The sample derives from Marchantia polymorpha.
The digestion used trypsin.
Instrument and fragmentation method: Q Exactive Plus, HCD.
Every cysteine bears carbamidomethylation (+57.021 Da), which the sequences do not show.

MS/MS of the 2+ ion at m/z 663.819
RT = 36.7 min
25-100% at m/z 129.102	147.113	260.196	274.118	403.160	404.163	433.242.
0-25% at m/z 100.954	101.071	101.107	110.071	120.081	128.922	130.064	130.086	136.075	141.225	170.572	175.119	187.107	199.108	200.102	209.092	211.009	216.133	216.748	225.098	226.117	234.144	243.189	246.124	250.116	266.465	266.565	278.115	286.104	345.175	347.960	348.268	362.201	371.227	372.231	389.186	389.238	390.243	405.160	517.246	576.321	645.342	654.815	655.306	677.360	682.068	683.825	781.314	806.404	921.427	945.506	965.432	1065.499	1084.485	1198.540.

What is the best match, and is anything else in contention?
KNYDEMLAQSK [0.99]

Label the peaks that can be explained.
immonium Q 101.071
a1 101.107
y1-18 129.102
y1-17 130.086
immonium Y 136.075
y1 147.113
y2-18 216.133
b2-17 226.117
y2 234.144
y3-17 345.175
y3 362.201
b3-17 389.186
y4 433.242
precursor-18(2+) 654.815
precursor-17(2+) 655.306
y6 677.360
b6 781.314
y7 806.404
y8 921.427
b8 965.432
y9 1084.485
y10 1198.540